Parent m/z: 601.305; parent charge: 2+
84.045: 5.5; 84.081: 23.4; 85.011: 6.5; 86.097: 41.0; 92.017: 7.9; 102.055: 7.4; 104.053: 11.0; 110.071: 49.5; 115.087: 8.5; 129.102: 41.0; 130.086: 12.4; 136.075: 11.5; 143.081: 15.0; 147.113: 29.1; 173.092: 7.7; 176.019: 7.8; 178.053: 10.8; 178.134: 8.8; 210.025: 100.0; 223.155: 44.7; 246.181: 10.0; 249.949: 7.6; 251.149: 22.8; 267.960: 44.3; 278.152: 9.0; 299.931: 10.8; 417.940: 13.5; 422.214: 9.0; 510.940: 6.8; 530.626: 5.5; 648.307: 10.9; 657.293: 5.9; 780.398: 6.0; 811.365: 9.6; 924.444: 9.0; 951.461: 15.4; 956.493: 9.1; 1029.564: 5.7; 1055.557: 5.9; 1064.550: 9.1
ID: HIGNPEYLMK, probability 99%
Modifications: none; Chemical formula: C54H84N14O15S; Bond coverage: 7 of 9; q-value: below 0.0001; Protein's organism: Homo sapiens; Measured neutral mass: 1200.595 Da
Peak labels: immonium H at 110.071, a2 at 223.155, immonium L/I at 86.097, y1-H2O at 129.102, y1 at 147.113, immonium K-NH3 at 84.081, b2 at 251.149, y8 at 951.461, y1-NH3 at 130.086, immonium Y at 136.075, immonium M at 104.053, b6 at 648.307, b7 at 811.365, y9 at 1064.550, b4 at 422.214, y2 at 278.152, b8 at 924.444, immonium E at 102.055, y6 at 780.398, immonium E-H2O at 84.045

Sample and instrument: Organisms in this study: Homo sapiens and Mus musculus. The digesting enzyme was trypsin. These spectra were measured on Q Exactive.